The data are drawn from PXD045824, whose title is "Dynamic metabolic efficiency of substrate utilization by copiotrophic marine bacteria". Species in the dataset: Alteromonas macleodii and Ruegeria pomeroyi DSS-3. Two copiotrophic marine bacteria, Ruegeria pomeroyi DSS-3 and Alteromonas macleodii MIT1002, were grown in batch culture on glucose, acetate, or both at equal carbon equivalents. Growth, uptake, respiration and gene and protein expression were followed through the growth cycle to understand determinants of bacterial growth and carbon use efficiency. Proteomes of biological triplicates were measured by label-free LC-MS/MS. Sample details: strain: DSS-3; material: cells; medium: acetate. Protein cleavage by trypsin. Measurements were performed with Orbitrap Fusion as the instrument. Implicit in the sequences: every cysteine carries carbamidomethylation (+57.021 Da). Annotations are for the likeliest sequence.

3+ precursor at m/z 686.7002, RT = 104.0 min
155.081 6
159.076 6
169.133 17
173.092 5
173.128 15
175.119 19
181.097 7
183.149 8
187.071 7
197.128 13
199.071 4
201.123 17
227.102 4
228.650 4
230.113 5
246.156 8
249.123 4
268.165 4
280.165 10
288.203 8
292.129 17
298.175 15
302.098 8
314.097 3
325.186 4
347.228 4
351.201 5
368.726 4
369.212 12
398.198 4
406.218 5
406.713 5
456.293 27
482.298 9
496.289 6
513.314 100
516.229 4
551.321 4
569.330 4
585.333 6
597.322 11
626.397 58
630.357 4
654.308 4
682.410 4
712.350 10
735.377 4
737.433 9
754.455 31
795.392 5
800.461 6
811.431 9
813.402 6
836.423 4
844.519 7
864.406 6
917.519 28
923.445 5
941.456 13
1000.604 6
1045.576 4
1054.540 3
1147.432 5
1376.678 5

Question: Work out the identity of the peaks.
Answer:
175.119: y_1 +R
246.156: y_2 +A
456.293: y_4 +PI
228.650: y_4^2+
513.314: y_5 +G
626.397: y_6 +I
754.455: y_7 +Q
917.519: y_8 +Y
1045.576: y_9 +Q
1376.678: y_12 +DDT
201.123: b_2 +VT
298.175: b_3 +P
569.330: b_6 +VTA
682.410: b_7 +L
496.289: y_5-17
737.433: y_7-17
280.165: b_3-18
551.321: b_6-18
173.128: a_2
155.081: internal GP
169.133: internal PV-28
173.092: internal TA
197.128: internal PV
230.113: internal TQ
268.165: internal IGP
292.129: internal QY
369.212: internal PVTA
482.298: internal PVTAL
597.322: internal PVTALD

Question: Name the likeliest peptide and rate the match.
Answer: VTPVTALDDTQYQIGPIAR
Certainty: 99%

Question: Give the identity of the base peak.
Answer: The signal at m/z 513.314 is annotated y_5: the last 5 residues (GPIAR), charge 1+.

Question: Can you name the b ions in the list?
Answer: b2, b3, b6 and b7.

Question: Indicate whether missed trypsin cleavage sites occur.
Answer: Zero.

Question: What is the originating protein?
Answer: Probable branched-chain-amino-acid aminotransferase (SPO0388, Q5LXH5, Ruegeria pomeroyi), residues 255 to 273.